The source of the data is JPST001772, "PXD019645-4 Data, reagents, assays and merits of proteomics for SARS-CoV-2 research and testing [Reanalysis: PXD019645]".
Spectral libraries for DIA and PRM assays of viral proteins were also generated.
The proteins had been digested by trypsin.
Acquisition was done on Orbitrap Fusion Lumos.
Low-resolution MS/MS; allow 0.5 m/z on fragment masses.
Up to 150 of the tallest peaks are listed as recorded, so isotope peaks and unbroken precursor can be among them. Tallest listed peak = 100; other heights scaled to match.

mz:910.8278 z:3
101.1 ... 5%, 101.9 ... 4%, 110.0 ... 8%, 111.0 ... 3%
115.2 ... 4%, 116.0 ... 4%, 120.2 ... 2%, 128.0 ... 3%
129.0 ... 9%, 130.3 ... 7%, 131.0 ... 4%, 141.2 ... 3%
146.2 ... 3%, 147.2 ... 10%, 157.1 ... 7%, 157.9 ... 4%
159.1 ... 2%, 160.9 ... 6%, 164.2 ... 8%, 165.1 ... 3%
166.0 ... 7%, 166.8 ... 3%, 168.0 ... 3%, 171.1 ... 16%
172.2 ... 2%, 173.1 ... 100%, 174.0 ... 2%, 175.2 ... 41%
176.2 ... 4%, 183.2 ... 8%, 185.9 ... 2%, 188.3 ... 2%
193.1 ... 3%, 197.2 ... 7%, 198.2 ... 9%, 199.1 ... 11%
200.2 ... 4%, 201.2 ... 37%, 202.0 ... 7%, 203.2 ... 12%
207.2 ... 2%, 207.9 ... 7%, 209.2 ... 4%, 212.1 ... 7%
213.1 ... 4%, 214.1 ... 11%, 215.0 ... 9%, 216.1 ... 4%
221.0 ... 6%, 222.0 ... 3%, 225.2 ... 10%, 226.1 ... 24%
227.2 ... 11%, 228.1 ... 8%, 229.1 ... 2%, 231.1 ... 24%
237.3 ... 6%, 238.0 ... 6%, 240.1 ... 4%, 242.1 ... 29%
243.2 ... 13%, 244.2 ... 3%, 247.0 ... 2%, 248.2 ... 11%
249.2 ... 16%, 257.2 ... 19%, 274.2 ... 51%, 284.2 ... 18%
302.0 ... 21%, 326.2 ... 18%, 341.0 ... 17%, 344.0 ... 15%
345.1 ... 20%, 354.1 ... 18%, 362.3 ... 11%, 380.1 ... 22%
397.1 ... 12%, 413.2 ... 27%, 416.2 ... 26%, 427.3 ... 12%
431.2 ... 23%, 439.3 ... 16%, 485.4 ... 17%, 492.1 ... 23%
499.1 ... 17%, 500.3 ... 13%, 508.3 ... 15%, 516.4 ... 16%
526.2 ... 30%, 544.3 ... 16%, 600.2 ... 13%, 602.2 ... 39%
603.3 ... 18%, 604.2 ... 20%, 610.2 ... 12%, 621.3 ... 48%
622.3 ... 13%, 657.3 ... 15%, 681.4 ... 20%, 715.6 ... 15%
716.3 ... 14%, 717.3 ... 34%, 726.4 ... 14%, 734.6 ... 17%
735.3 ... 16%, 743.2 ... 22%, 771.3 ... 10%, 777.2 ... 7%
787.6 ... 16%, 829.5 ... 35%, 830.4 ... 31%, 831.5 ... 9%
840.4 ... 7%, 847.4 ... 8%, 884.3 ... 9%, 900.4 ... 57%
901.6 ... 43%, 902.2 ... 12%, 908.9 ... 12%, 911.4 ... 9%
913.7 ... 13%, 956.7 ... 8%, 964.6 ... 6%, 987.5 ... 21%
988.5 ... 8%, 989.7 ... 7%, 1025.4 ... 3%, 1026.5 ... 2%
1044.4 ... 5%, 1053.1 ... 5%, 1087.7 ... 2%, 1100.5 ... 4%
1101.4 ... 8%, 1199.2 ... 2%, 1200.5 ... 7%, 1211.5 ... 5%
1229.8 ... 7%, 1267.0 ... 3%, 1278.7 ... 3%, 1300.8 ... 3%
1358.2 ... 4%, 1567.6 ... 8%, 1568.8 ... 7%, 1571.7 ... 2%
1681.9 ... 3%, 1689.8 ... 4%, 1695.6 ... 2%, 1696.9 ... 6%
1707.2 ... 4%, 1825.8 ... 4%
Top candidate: TVTELILQHQNPQQLSANLWAAVR - 99%
Mods: none | Chemical formula: C121H196N36O36 | Calculated monoisotopic mass: 2729.4613 Da | Mass error: +0.1 ppm | Intensity explained: 34% | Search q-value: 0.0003
Labelled peaks:
110.0	imm H
157.1	y1-H2O
159.1	imm W
173.1	a2
175.2	y1
183.2	b2-H2O
201.2	b2
257.2	y2-NH3
274.2	y2
284.2	b3-H2O
345.1	y3
413.2	b4-H2O
416.2	y4
431.2	b4
526.2	b5-H2O
544.3	b5
602.2	y5
603.3	y5 iso1
657.3	b6
829.5	y7
900.4	y8
987.5	y9
988.5	y9 iso1
1100.5	y10
1278.7	b23(2+)